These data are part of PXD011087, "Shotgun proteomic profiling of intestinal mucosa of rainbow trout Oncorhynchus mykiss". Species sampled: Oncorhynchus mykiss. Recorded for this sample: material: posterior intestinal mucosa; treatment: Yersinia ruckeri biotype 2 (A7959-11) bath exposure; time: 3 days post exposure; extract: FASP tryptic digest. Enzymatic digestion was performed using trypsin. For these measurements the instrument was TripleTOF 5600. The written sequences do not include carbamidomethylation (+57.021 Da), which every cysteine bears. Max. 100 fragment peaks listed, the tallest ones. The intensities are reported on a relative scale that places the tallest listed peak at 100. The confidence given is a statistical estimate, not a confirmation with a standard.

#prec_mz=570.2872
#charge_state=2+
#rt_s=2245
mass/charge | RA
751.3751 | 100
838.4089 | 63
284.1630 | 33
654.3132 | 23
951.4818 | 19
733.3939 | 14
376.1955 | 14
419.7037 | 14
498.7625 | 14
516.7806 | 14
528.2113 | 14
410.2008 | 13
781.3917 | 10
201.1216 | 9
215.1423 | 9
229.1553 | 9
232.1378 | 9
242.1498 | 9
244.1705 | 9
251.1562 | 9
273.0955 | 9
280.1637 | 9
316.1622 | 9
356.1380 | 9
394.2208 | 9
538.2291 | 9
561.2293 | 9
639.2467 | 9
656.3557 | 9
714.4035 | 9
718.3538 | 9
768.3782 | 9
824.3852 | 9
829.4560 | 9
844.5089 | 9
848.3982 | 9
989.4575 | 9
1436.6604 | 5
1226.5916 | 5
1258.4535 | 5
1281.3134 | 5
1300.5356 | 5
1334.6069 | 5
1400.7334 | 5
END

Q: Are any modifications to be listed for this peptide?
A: No, none.

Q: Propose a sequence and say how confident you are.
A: STLSPSFTSGR
Probability: 0.99

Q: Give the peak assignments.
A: internal LS = 201.1216 | y2 = 232.1378 | b3-H2O = 284.1630 | y7++ = 376.1955 | y8++ = 419.7037 | y6 = 654.3132 | y7 = 751.3751 | y8 = 838.4089 | y9 = 951.4818

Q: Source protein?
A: unspecific monooxygenase (A0A8C7T0N4), residues 139 to 149; the same sequence is also encoded elsewhere (other genes: 8).

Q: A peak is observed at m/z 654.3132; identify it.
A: The m/z 654.3132 peak is y6, meaning the last 6 residues (SFTSGR), charge 1+.

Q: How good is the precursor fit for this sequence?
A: m/z (calc) = 570.2882; error = -1.8 ppm.

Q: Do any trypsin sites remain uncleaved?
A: Missed cleavages: none.